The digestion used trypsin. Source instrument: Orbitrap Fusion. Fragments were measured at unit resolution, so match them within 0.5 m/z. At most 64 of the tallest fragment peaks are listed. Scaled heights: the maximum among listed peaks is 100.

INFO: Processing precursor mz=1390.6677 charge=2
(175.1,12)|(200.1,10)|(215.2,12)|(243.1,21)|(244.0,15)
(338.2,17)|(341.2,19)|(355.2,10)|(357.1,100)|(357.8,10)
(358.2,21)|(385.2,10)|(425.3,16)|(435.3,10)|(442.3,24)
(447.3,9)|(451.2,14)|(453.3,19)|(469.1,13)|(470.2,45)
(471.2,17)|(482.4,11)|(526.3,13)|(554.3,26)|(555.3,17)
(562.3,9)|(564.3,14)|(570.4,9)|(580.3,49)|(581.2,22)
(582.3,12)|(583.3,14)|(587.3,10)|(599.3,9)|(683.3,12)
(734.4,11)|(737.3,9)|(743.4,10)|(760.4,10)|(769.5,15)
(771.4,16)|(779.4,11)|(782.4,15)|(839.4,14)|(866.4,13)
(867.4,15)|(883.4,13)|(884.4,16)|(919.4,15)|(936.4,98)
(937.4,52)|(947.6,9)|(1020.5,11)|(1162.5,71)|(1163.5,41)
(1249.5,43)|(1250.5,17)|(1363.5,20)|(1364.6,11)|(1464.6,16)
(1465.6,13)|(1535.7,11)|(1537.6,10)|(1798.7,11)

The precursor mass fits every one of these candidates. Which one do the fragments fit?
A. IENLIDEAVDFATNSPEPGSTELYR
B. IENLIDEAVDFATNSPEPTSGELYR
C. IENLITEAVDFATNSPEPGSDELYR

C, that is, IENLITEAVDFATNSPEPGSDELYR. A count of matched b and y ions gives 8 for A, 8 for B and 17 for C.

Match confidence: 0.99
Ion assignments:
- 175.1: y1+
- 215.2: a2+
- 243.1: b2+
- 338.2: y2+
- 357.1: b3+
- 442.3: a4+
- 451.2: y3+
- 453.3: b4-NH3+
- 470.2: b4+
- 471.2: b4+ isotope
- 562.3: y4-H2O+
- 580.3: y4+
- 581.2: y4+ isotope
- 583.3: b5+
- 782.4: y6+
- 839.4: y7+
- 866.4: b8-H2O+
- 867.4: b8-NH3+
- 884.4: b8+
- 919.4: y8-NH3+
- 936.4: y8+
- 937.4: y8+ isotope
- 1162.5: y10+
- 1163.5: y10+ isotope
- 1249.5: y11+
- 1250.5: y11+ isotope
- 1363.5: y12+
- 1364.6: y12+ isotope
- 1464.6: y13+
- 1465.6: y13+ isotope
- 1535.7: y14+